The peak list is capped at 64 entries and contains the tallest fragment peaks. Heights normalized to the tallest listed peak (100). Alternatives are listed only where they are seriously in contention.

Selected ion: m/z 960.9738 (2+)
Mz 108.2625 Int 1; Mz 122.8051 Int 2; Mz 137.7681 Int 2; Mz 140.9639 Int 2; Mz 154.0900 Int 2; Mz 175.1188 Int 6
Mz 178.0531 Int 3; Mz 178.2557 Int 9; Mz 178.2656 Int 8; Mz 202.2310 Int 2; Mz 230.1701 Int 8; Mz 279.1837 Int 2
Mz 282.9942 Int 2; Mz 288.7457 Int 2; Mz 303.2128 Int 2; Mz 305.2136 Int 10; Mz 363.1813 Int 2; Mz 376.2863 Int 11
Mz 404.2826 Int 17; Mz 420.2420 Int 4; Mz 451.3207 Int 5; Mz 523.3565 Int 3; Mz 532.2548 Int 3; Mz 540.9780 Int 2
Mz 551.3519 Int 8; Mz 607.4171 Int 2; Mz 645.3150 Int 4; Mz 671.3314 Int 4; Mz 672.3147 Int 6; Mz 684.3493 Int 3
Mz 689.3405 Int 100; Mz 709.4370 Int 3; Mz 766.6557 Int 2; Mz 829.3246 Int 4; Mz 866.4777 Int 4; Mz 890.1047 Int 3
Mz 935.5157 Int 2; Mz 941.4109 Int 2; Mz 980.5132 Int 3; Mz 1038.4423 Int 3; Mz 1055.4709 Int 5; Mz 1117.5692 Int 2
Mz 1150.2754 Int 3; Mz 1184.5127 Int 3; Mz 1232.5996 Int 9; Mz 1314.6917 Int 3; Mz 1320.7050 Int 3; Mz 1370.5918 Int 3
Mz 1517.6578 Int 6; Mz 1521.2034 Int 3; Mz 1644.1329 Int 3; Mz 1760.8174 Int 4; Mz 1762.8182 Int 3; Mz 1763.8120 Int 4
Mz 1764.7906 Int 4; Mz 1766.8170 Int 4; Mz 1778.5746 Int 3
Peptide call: (+304.21)-VFWENHDPTQGMR, 0.99
Modifications: a TMTpro tag on the N-terminus; Calculated mass: 1919.9273 Da; Mass error: +3.0 ppm; Explained intensity: 64%; Bond coverage: 9 of 12; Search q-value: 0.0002; Source protein: Mitochondrial peptide methionine sulfoxide reductase (Msra, Q9D6Y7); Protein positions: 134-146; Order taken from the database: P8-Q10, G11-M12
Annotated peaks: 175.1188 is y1 | 305.2136 is cleaved tag | 363.1813 is y3 | 376.2863 is a1 | 404.2826 is b1 | 523.3565 is a2 | 551.3519 is b2 | 671.3314 is y6-H2O | 672.3147 is y6-NH3 | 689.3405 is y6 | 709.4370 is a3 | 866.4777 is b4 | 980.5132 is b5 | 1038.4423 is y9-NH3 | 1055.4709 is y9 | 1117.5692 is b6 | 1184.5127 is y10 | 1232.5996 is b7 | 1370.5918 is y11 | 1517.6578 is y12

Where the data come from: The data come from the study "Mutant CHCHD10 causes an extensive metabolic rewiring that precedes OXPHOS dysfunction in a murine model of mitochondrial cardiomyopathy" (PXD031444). The sample was taken from Mus musculus. Sample conditions: material: heart. Proteins were subjected to digestion with trypsin. The instrument was Orbitrap Fusion Lumos, and the fragmentation method was HCD.